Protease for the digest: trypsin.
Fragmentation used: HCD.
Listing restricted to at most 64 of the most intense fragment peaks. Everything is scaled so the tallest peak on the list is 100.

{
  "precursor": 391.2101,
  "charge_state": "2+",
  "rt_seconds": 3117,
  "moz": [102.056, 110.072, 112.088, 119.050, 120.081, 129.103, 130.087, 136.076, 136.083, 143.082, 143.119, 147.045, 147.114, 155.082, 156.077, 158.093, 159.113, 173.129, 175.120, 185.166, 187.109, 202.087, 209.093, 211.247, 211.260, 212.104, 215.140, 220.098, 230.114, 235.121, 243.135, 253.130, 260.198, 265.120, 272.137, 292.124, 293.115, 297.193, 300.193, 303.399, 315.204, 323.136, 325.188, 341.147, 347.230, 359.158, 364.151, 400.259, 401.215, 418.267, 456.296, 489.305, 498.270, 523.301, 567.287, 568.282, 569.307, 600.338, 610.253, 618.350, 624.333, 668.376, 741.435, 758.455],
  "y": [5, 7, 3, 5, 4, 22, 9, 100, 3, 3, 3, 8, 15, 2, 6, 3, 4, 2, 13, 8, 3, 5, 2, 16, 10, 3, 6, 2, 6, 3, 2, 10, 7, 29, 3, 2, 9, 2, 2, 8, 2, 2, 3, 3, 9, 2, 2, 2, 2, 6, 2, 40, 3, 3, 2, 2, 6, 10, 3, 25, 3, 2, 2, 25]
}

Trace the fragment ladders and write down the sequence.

Precursor (2+) at m/z 391.2101: neutral mass 780.406 Da.

The y ions, taken from the C-terminus, build up from water plus a proton (19.018):
y1 147.114: +128.096 = K
y2 260.198: +113.084 = L/I
y3 347.230: +87.032 = S
y4 418.267: +71.037 = A
y5 489.305: +71.038 = A
y6 618.350: +129.045 = E
Gap from the last y ion to MH+: 163.06 = Y

The b ions, taken from the N-terminus, build up from a proton (1.007):
b2 293.115: +292.108 = tentatively E + Y, order unknown
b3 364.151: +71.036 = A

The peptide assignment is YEAASLK, for which the calculated mass is 780.402 Da. The masses do not tell L from I, so that choice is not read from the ladders.

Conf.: secure
Interpreted peaks: 147.11 is y1+; 260.20 is y2+; 347.23 is y3+; 418.27 is y4+; 489.31 is y5+; 618.35 is y6+; 293.12 is b2+; 364.15 is b3+; 129.10 is y1-H2O+; 130.09 is y1-NH3+; 400.26 is y4-H2O+; 600.34 is y6-H2O+; 265.12 is a2+; 143.08 is AA internal; 212.10 is AAS-H2O internal; 230.11 is AAS internal; 359.16 is EAAS internal; 102.06 is imm. E; 136.08 is imm. Y